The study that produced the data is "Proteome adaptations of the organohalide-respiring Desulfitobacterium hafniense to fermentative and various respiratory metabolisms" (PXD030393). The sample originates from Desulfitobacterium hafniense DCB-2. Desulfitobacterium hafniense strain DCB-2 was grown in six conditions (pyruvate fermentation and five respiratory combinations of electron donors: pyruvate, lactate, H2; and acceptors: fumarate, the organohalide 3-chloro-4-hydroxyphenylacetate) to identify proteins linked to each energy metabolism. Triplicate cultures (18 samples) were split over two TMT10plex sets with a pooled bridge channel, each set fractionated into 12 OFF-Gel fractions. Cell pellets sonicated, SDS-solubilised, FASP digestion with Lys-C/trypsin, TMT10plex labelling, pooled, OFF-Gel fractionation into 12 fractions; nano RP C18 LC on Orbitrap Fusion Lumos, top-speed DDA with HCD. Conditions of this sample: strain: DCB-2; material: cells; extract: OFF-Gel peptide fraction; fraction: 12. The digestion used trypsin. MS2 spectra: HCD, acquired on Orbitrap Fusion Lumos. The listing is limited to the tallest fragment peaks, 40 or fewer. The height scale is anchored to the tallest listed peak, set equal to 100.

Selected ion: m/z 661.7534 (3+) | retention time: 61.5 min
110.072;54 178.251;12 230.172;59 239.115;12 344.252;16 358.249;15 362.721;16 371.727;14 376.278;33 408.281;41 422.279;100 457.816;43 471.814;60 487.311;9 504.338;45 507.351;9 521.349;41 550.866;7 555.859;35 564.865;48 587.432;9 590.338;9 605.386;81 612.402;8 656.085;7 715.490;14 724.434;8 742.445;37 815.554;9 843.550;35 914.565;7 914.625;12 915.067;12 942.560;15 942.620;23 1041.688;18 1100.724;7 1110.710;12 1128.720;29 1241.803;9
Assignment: (tmt)-K(tmt)GAQVVSIHTQK(tmt)
Chance of being right: 99%
Mods: a TMT 6/10/11-plex tag on the N-terminus, a TMT 6/10/11-plex tag on K1 and a TMT 6/10/11-plex tag on K12; Chemical formula: C80[13C]12H158N21[15N]3O23; Intensity explained: 84%; Cleavages seen: 10 of 11; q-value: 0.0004; Protein match: Cell division protein SepF (sepF, Q24TG6); Protein positions: 46-57; Taxon: Desulfitobacterium hafniense; Precursor neutral mass: 1982.238 Da
Assigned peaks:
110.072;54(immonium H) 178.251;12(?) 230.172;59(cleaved tag) 239.115;12(internal HT) 344.252;16(?) 358.249;15(b3^2+) 362.721;16(y4-H2O^2+) 371.727;14(y4^2+) 376.278;33(y1) 408.281;41(?) 422.279;100(b4^2+) 457.816;43(?) 471.814;60(b5^2+) 487.311;9(y2-NH3) 504.338;45(y2) 507.351;9(?) 521.349;41(b6^2+) 550.866;7(?) 555.859;35(b7-H2O^2+) 564.865;48(b7^2+) 587.432;9(b1) 590.338;9(?) 605.386;81(y3) 612.402;8(b8-H2O^2+) 656.085;7(?) 715.490;14(b3) 724.434;8(y4-H2O) 742.445;37(y4) 815.554;9(a4) 843.550;35(b4) 914.565;7(?) 914.625;12(a5) 915.067;12(?) 942.560;15(y6) 942.620;23(b5) 1041.688;18(b6) 1100.724;7(a7) 1110.710;12(b7-H2O) 1128.720;29(b7) 1241.803;9(b8)